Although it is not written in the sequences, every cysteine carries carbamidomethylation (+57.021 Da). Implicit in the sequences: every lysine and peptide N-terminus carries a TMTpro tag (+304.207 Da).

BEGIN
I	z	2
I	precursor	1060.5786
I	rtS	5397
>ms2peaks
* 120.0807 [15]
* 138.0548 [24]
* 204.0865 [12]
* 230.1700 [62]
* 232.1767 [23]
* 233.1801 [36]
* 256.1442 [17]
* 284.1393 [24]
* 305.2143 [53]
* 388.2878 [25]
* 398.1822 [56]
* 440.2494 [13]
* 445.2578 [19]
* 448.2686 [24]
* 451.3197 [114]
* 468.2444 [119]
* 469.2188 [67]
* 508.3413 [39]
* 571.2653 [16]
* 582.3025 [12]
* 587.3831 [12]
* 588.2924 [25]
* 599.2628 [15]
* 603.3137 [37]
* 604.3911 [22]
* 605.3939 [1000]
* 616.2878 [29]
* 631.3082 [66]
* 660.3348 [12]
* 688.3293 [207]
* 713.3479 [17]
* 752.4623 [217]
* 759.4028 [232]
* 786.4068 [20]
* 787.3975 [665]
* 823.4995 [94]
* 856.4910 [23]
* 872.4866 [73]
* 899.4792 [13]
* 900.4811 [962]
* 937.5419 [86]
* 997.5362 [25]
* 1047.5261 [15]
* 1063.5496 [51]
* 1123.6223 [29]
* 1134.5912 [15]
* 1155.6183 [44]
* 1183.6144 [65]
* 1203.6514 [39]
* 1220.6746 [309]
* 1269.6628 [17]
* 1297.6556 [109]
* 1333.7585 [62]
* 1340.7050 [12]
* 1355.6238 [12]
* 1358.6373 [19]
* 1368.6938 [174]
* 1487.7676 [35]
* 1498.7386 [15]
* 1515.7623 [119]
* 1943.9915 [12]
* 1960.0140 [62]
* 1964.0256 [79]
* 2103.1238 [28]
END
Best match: M(diox)YGVLPWNAFPGK (0.90)
Calculated mass: 2119.1422 Da
Error: +0.2 ppm
Intensity explained: 89%
Bond coverage: 12 of 12
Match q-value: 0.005
Peak identities: 451.3197 -> y1; 508.3413 -> y2; 605.3939 -> y3; 752.4623 -> y4; 823.4995 -> y5; 937.5419 -> y6; 1123.6223 -> y7; 1220.6746 -> y8; 1333.7585 -> y9; 468.2444 -> b1; 631.3082 -> b2; 688.3293 -> b3; 787.3975 -> b4; 900.4811 -> b5; 997.5362 -> b6; 1183.6144 -> b7; 1297.6556 -> b8; 1368.6938 -> b9; 1515.7623 -> b10; 587.3831 -> y3-H2O; 1203.6514 -> y8-NH3; 1498.7386 -> b10-NH3; 440.2494 -> a1; 603.3137 -> a2; 660.3348 -> a3; 759.4028 -> a4; 872.4866 -> a5; 1155.6183 -> a7; 1269.6628 -> a8; 1340.7050 -> a9; 1487.7676 -> a10; 256.1442 -> internal-PW-CO; 284.1393 -> internal-PW; 398.1822 -> internal-PWN; 469.2188 -> internal-PWNA; 616.2878 -> internal-PWNAF; 120.0807 -> F immonium; 305.2143 -> intact tag

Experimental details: organism=Rattus norvegicus. Proteolysis was carried out with trypsin. Recorded on Q Exactive HF.